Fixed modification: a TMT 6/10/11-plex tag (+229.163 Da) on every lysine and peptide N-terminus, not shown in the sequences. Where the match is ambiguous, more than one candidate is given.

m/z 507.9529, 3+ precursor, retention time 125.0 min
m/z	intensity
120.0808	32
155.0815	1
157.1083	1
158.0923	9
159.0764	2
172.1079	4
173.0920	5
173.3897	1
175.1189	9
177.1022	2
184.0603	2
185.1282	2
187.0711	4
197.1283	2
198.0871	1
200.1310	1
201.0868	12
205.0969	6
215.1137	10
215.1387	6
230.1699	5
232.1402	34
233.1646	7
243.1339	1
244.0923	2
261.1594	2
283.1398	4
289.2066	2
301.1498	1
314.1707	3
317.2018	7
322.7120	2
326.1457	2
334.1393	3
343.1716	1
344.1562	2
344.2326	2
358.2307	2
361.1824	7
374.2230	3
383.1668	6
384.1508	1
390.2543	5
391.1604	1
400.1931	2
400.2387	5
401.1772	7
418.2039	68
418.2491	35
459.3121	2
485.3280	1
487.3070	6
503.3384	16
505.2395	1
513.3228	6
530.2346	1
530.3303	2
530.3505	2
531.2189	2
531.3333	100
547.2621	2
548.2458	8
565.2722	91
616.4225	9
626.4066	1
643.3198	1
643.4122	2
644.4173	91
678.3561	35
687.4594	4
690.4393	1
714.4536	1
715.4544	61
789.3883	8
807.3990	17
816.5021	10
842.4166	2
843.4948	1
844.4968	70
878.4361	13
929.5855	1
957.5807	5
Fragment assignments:
y1+ +R 175.12
y2+ +G 232.14
y3+ +E 361.18
y4+ +G 418.20
y5+ +F 565.27
y5++ 283.14
y6+ +L 678.36
y7+ +E 807.40
y8+ +A 878.44
b1+ +S 317.20
b2+ +T 418.25
b3+ +L 531.33
b4+ +L 644.42
b5+ +A 715.45
b6+ +E 844.50
b7+ +L 957.58
y1-H2O+ 157.11
y1-NH3+ 158.09
y2-NH3+ 215.11
y3-H2O+ 343.17
y3-NH3+ 344.16
y4-H2O+ 400.19
y4-NH3+ 401.18
y5-H2O+ 547.26
y5-NH3+ 548.25
y7-H2O+ 789.39
b2-H2O+ 400.24
b3-H2O+ 513.32
b4-H2O+ 626.41
a1+ 289.21
a2+ 390.25
a3+ 503.34
a4+ 616.42
a5+ 687.46
a6+ 816.50
a7+ 929.59
internal GE-CO 159.08
internal AE-CO 173.09
internal FG-CO 177.10
internal LA 185.13
internal GE 187.07
internal TL-H2O 197.13
internal AE 201.09
internal FG 205.10
internal TL 215.14
internal LF-CO 233.16
internal EL 243.13
internal GEG 244.09
internal LF 261.16
internal LAE 314.17
internal FGE 334.14
internal FGEG 391.16
imm F 120.08
cleaved tag 230.17
Best hit: STLLAELFGEGR
Confidence: high
Not ruled out: none in contention
Mass error: -2.2 ppm
Explained intensity: 94%
Cleavages seen: 11 of 11
Protein match: GH08630p (Ktl, Q9VDH3)
Position in protein: 26-37
Organism: Drosophila melanogaster
Precursor neutral mass: 1520.837 Da
Stretches of unproven order: none

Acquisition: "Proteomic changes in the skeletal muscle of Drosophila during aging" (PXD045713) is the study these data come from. Sample from Drosophila melanogaster. The sample: run type: fraction series; strain: w1118; material: thorax (skeletal muscle), male; mixed conditions: age 1 week and 8 weeks; fraction: 10. For digestion, trypsin was used. Instrument used: Orbitrap Fusion. Fragmentation used: HCD.